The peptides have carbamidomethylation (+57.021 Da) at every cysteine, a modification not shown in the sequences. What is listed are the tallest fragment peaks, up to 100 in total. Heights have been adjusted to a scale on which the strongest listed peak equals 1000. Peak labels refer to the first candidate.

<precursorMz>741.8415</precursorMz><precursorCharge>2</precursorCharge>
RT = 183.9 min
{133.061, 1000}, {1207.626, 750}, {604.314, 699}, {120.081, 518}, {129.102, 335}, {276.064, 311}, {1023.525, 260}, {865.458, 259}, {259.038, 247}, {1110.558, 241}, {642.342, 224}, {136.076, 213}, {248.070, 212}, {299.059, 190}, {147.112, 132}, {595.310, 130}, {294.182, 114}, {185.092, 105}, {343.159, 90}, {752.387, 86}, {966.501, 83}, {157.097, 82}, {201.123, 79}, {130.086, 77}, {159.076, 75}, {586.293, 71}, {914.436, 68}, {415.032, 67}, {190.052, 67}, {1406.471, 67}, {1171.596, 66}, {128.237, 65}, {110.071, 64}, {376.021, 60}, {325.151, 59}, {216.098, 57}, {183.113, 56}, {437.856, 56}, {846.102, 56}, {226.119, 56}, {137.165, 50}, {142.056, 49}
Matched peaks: 120.08 = F immonium, 129.10 = y1-H2O, 130.09 = y1-NH3, 147.11 = y1, 157.10 = internal PS-CO, 159.08 = internal GT, 183.11 = internal TV-H2O, 185.09 = internal PS, 201.12 = internal TV, 248.07 = a2, 276.06 = b2, 294.18 = y2, 343.16 = internal PSGT, 595.31 = y11-H2O^2, 604.31 = y11^2, 752.39 = y6, 865.46 = y7, 966.50 = y8, 1023.53 = y9, 1110.56 = y10, 1207.63 = y11
First choice: DCPSGTLTVEEFK (99%)
Modifications: only the fixed ones
Chemical formula: C63H99N15O24S
Calculated monoisotopic mass: 1481.6708 Da
Precursor mass error: -1.6 ppm
Intensity explained: 62%
Bond coverage: 8 of 12
From protein: EF-hand domain-containing protein (TRIADDRAFT_28010, B3S1B6)
Stretches of unproven order: D1-C2, T8-E11

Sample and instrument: The sample originates from Trichoplax sp. H2. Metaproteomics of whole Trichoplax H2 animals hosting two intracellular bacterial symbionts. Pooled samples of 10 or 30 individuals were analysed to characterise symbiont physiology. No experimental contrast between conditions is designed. Sample details: material: whole animals. Protease used: trypsin. MS2 spectra: HCD, acquired on Q Exactive.